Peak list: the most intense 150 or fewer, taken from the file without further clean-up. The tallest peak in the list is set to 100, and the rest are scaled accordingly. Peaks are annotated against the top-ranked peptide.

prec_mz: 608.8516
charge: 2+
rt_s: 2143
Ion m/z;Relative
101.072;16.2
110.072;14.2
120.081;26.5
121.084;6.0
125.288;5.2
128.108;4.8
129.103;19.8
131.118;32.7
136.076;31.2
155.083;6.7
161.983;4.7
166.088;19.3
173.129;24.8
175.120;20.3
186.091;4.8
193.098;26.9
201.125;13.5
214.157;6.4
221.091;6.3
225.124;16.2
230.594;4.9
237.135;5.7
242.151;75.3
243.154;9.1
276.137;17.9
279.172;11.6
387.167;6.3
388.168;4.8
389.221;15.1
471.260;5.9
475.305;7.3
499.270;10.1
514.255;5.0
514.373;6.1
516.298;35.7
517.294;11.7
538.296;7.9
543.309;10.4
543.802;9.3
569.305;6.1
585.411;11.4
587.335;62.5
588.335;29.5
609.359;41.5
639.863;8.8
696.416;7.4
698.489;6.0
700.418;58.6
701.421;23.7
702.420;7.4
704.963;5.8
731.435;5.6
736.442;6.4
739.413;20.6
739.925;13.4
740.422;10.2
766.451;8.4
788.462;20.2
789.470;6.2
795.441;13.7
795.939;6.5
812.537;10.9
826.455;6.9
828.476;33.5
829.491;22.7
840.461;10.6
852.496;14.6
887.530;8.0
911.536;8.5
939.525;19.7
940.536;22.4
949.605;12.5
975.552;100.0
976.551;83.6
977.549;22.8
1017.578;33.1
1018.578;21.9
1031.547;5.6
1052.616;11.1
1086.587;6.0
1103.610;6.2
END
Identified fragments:
- y1 +R, 175.120
- y4 +PMI, 516.298
- y5 +A, 587.335
- y6 +I, 700.418
- y7 +Q, 828.476
- y8 +F, 975.552
- y9 +Q, 1103.610
- b2 +LQ, 242.151
- b3 +F, 389.221
- y9-NH3, 1086.587
- y9-NH3++, 543.802
- b2-NH3, 225.124
- b4-H2O, 499.270
- a2, 214.157
- int(QF), 276.137
- immonium Q, 101.072
- immonium F, 120.081
- immonium F isotope, 121.084
- b2 isotope, 243.154
- y5 isotope, 588.335
- y6 isotope, 701.421
- y6 2nd isotope, 702.420
- y8 isotope, 976.551
- y8 2nd isotope, 977.549
Potential peptides:
1. LQFQIAPMIR (confidence 0.99)
Modifications: none
Monoisotopic mass: 1215.6798 Da
Precursor mass error: +7.3 ppm
Source protein: tRNA 2-thiouridine synthesizing protein E (SAMN02745219_00880, A0A1M6DA88)
Position in protein: 58-67
Observed mass: 1215.689 Da
Stretches of unproven order: P7-I9

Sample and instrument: Organism(s): Desulfofundulus sp. TPOSR. Cell pellets sonicated in Tris-HCl, reduced (DTT), denatured (urea), alkylated (acrylamide), protein aggregation capture on magnetic beads, trypsin digestion, C8 cleanup; nanoLC C18 50 min gradient, Orbitrap Exploris 480 MS/MS, label-free quantification. Sample details: strain: TPOSR (DSM 110707); genome: GCF_011393055.1; material: cells; treatment: lactate (20 mM) as electron donor; time: mid-exponential phase. Enzyme: trypsin. How were the spectra acquired? On Orbitrap Exploris 480, using HCD.